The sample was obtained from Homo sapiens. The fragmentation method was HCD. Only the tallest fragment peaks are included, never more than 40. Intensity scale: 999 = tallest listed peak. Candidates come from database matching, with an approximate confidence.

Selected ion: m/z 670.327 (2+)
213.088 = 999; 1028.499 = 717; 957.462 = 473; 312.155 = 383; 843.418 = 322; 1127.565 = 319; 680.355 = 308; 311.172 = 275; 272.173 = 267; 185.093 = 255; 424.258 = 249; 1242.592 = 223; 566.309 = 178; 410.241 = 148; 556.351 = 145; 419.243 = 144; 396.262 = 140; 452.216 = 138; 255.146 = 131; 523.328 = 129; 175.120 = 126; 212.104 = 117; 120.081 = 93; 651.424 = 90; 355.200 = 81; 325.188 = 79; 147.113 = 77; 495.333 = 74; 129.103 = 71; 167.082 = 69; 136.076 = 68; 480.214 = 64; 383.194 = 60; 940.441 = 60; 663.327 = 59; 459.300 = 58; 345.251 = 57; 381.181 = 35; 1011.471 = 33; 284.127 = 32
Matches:
1. PDVANYNFFPR	very strong
Formula: C63H86N16O17
Cleavages seen: 10 of 10
From protein: 72 kDa type IV collagenase (MMP2, P08253)
Protein positions: 105-115
Species: Homo sapiens
Stretches of unproven order: none
Labelled peaks: 175.120 (y1), 272.173 (y2), 419.243 (y3), 566.309 (y4), 680.355 (y5), 843.418 (y6), 957.462 (y7), 1028.499 (y8), 1127.565 (y9), 1242.592 (y10), 213.088 (b2), 312.155 (b3), 383.194 (b4), 255.146 (y2-17), 663.327 (y5-17), 940.441 (y7-17), 1011.471 (y8-17), 480.214 (b5-17), 185.093 (a2), 355.200 (a4), 120.081 (immonium F), 136.076 (immonium Y)